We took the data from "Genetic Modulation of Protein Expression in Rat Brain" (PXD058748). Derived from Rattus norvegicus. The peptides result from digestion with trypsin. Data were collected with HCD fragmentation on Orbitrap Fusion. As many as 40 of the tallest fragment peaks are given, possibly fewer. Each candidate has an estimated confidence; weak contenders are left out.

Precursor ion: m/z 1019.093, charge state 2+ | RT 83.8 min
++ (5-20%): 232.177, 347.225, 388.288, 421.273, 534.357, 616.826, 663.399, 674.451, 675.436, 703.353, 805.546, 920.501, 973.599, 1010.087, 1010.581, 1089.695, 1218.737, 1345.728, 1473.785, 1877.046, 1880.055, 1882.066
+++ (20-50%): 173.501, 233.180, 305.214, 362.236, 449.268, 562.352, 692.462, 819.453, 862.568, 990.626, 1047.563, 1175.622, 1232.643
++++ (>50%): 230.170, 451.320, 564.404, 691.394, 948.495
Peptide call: [TMTpro]-GSLEQEVQGLQLK[TMTpro]
Probability: 99%
Mods: a TMTpro tag on the N-terminus and a TMTpro tag on K13; Theoretical neutral mass: 2036.1763 Da; Matched intensity: 80%; Bond coverage: 12 of 12; Residues whose order the peaks leave open: none
Assigned peaks: y1 = 451.320; y2 = 564.404; y3 = 692.462; y4 = 805.546; y5 = 862.568; y6 = 990.626; y7 = 1089.695; y8 = 1218.737; b1 = 362.236; b2 = 449.268; b3 = 562.352; b4 = 691.394; b5 = 819.453; b6 = 948.495; b7 = 1047.563; b8 = 1175.622; b9 = 1232.643; b10 = 1345.728; b11 = 1473.785; y3-H2O = 674.451; y3-NH3 = 675.436; y6-NH3 = 973.599; a2 = 421.273; a3 = 534.357; a4 = 663.399; a6 = 920.501; precursor-H2O++ = 1010.087; precursor-NH3++ = 1010.581; tag ion = 305.214